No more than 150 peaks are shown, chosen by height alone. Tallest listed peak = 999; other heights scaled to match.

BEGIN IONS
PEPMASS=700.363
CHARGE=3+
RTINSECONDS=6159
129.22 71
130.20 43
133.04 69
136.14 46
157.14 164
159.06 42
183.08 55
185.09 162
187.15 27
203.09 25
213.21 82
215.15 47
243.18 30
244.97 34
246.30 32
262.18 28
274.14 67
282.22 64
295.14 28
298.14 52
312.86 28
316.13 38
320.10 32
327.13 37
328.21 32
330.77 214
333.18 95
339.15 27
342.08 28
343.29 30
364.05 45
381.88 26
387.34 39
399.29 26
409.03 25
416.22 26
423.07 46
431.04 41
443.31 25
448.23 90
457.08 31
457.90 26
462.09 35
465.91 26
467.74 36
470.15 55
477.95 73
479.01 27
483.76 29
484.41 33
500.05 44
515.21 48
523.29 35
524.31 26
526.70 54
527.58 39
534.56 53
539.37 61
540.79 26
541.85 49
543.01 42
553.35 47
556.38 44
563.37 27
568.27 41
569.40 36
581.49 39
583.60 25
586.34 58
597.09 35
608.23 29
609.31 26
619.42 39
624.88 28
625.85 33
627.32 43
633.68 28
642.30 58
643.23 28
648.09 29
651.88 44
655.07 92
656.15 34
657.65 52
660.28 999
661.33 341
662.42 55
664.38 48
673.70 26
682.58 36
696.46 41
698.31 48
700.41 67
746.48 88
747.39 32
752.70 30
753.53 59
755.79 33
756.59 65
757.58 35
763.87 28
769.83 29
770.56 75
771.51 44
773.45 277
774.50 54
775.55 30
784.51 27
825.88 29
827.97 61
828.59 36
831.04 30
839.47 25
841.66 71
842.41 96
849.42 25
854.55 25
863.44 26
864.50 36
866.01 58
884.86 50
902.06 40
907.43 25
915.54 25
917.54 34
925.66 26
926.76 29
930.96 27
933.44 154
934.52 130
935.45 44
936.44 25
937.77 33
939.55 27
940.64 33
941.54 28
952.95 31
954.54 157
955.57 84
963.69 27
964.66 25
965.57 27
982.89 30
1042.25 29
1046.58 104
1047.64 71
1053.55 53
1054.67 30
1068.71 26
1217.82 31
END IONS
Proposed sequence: AILEEVDLAVLC[Carbamidomethyl]LPDDASR 0.99
Molecular formula: C90H151N23O32S; Calculated mass: 2098.0616 Da; Backbone bonds with an ion: 11 of 18; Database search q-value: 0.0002; Taxon: Methylorubrum extorquens; Neutral mass: 2098.067 Da
Ion assignments: 157.14 [a2 or y1-18], 185.09 [b2], 262.18 [y2], 298.14 [b3], 330.77 [y6^2+], 333.18 [y3], 448.23 [y4], 556.38 [b5], 655.07 [b12-18^2+], 660.28 [y6], 661.33 [y6 M+1], 773.45 [y7], 774.50 [y7 M+1], 933.44 [y8], 954.54 [b9], 955.57 [b9 M+1], 1046.58 [y9], 1047.64 [y9 M+1], 1053.55 [b10], 1054.67 [b10 M+1]

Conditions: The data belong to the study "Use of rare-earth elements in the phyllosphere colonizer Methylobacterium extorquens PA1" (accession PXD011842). The sample under study is from Methylorubrum extorquens PA1. Experimental condition: strain: PA1; material: bacterial cells. The peptides result from digestion with trypsin. The fragmentation method was HCD, and the measurements were made on Orbitrap Fusion. Fragment tolerance: 0.5 m/z.